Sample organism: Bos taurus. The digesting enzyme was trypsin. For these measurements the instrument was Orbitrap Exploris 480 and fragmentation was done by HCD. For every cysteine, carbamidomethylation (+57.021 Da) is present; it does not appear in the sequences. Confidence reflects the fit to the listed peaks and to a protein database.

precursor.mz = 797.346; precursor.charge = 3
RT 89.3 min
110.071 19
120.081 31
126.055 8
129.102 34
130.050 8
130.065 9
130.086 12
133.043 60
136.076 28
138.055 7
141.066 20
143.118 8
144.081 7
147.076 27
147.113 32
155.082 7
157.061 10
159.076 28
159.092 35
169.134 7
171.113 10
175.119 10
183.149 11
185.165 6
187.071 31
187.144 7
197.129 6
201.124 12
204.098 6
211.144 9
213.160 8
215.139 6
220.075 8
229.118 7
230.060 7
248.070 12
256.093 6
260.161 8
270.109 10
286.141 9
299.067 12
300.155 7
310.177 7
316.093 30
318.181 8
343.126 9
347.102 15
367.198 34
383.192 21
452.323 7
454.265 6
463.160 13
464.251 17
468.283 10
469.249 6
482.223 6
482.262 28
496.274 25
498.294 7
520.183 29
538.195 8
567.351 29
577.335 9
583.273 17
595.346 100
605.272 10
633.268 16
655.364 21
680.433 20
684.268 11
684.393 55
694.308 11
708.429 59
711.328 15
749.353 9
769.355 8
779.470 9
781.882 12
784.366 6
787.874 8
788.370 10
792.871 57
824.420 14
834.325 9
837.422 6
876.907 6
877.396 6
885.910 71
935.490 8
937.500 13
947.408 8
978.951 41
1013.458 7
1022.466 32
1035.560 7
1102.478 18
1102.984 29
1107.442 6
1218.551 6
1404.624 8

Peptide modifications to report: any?
No modification to report.

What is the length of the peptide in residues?
It has 19 residues.

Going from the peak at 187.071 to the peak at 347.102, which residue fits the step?
Between the peaks lies a gap of 160.031, matching cysteine (C) with carbamidomethylation, for which the residue mass is 160.031.

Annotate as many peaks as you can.
885.91 [y14^2+], 133.04 [immonium C(cam)], 792.87 [y13^2+], 978.95 [y15^2+], 159.09 [immonium W], 129.10 [y1-H2O], 367.20 [y3], 1022.47 [y16^2+], 147.11 [y1], 187.07 [b2], 1102.98 [y17^2+ iso1], 136.08 [immonium Y], 159.08 [a2], 147.08 [y2-NH3^2+], 1102.48 [y17^2+], 583.27 [y5], 711.33 [y6], 347.10 [b3], 824.42 [y7], 937.50 [y8], 130.09 [y1-NH3], 694.31 [y6-NH3], 749.35 [y12^2+], 1013.46 [y16-H2O^2+], 310.18 [y2], 877.40 [y14-NH3^2+], 469.25 [y8^2+], 876.91 [y14-H2O^2+], 482.22 [y4]

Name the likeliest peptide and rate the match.
* GECSWWSCREDIIQTDGYK: near certain

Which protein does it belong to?
Hepatitis A virus cellular receptor 1 (MGC137099, Q2KII3), residues 50 to 68.

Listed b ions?
b2 and b3.

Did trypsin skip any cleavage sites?
The sequence shows 1: after R9.

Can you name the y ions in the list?
y1, y2, y3, y4, y5, y6, y7, y8, y12, y13, y14, y15, y16 and y17.